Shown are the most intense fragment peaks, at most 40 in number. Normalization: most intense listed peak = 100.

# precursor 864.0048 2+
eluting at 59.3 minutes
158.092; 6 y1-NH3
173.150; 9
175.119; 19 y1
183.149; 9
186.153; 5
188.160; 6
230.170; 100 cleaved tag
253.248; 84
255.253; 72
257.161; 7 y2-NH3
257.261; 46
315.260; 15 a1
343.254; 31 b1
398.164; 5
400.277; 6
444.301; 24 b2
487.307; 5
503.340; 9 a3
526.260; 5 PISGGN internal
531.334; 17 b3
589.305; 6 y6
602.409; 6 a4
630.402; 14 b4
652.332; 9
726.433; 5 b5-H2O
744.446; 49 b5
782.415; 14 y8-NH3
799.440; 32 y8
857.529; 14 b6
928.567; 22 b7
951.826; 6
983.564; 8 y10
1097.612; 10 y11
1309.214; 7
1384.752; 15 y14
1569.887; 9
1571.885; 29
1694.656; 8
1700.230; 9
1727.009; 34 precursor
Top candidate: [TMT6plex]-LTSVNLAPISGGNVR
Match probability: 0.99
Modifications: a TMT 6/10/11-plex tag on the N-terminus | Calculated monoisotopic mass: 1725.9940 Da | Matched intensity: 59% | Bond coverage: 9 of 14 | Source protein: Probable glucan 1,3-alpha-glucosidase (KIW84_051910, A0A9D5AGN1) | Location: 833-847 | Precursor neutral mass: 1725.995 Da

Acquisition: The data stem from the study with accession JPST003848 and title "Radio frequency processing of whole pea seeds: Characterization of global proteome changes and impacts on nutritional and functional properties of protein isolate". This one is from Lathyrus oleraceus subsp. oleraceus. The sample: material: seed protein isolate. Peptides were generated by digestion with trypsin. Instrument for these spectra: Q Exactive.